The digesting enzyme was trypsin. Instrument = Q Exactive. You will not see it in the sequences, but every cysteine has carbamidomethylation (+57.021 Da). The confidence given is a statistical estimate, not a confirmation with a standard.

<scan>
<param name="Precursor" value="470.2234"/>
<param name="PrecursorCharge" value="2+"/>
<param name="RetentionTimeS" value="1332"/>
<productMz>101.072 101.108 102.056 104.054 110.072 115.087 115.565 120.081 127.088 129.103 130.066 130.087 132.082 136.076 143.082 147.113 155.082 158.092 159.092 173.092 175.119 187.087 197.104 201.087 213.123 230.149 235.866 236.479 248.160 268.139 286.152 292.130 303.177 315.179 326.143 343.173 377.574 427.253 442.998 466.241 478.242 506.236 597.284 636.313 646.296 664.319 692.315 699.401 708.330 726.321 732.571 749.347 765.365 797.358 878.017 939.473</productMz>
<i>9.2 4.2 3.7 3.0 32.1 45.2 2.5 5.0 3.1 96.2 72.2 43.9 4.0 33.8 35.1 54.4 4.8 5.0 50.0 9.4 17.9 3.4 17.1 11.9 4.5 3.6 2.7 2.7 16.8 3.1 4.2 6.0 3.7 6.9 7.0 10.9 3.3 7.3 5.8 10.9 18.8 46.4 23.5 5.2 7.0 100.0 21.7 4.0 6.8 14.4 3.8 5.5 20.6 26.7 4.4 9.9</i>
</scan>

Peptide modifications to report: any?
Negative.

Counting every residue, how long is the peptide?
Number of residues: 8.

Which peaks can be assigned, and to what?
Imm-Q at 101.072; Imm-E at 102.056; Imm-M at 104.054; a2+ at 115.087; Imm-Y at 136.076; b2+ at 143.082; y1-NH3+ at 158.092; y1+ at 175.119; y2-NH3+ at 286.152; y2+ at 303.177; y3+ at 466.241; y4+ at 597.284; y5+ at 726.321; y6+ at 797.358

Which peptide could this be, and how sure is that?
AAAEMYQR
Probability correct: 99%
Lower-ranked matches: none in contention

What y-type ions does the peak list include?
y1, y2, y3, y4, y5 and y6.

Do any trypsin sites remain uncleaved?
Count: 0.

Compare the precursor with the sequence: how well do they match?
Referenced to the computed m/z of 470.2213, the error is +4.5 ppm.

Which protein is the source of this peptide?
DNA 3'-5' helicase (FUT82_04030, A0AAE6IS36, Treponema phagedenis), residues 63 to 70; the same sequence is also encoded elsewhere (other genes: 1).